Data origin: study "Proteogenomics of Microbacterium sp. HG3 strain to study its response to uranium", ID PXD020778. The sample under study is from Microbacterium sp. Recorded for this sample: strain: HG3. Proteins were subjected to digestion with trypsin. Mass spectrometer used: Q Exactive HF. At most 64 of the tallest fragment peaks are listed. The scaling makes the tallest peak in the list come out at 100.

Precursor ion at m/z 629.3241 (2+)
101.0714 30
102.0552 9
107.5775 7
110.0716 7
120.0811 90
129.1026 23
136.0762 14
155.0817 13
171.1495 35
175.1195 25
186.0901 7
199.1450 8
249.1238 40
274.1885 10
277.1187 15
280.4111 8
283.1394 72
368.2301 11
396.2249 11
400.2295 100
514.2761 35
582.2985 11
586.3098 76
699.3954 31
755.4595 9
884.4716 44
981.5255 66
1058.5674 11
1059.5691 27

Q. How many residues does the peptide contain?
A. 11 amino acid residues.

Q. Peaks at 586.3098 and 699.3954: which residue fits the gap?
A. The gap is 113.0856, which matches leucine or isoleucine (L/I), residue mass 113.0841.

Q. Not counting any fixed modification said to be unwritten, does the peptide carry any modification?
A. Modifications to report: none.

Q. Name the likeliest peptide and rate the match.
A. FEPGQIWPAGR (prob. 99%)

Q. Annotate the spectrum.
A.
ion	m/z
imm. Q	101.0714
imm. E	102.0552
imm. F	120.0811
internal PG	155.0817
y1	175.1195
a2	249.1238
b2	277.1187
internal PGQ	283.1394
internal PGQI	396.2249
y4	400.2295
y5	586.3098
y6	699.3954
y8	884.4716
y9	981.5255

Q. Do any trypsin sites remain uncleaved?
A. No site was missed.

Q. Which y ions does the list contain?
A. y1, y4, y5, y6, y8 and y9.

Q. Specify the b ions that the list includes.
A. b2.

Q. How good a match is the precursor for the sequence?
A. Theory gives m/z 629.3224; the error is then +2.7 ppm.